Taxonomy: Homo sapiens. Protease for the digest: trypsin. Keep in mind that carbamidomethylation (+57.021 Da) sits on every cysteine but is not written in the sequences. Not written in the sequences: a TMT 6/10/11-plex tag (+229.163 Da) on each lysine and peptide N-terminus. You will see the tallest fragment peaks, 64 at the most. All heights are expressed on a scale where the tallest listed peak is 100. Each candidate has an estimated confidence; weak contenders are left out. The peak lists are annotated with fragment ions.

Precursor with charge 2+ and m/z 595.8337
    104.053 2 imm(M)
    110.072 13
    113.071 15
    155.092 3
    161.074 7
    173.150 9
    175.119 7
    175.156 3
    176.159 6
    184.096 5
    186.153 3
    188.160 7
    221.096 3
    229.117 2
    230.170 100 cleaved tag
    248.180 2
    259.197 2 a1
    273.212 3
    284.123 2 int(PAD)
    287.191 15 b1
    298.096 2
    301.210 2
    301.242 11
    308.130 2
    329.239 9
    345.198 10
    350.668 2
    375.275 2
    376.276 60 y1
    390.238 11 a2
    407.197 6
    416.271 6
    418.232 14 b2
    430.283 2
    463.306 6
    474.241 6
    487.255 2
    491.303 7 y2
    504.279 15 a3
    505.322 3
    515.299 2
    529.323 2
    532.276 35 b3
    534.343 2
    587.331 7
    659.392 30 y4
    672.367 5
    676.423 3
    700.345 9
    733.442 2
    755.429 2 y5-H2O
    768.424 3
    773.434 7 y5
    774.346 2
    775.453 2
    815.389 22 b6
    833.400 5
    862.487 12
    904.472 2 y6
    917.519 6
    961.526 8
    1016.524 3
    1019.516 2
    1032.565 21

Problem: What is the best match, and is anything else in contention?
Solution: GMNPADK (95%)

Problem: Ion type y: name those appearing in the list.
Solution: y1, y2, y4, y5 and y6.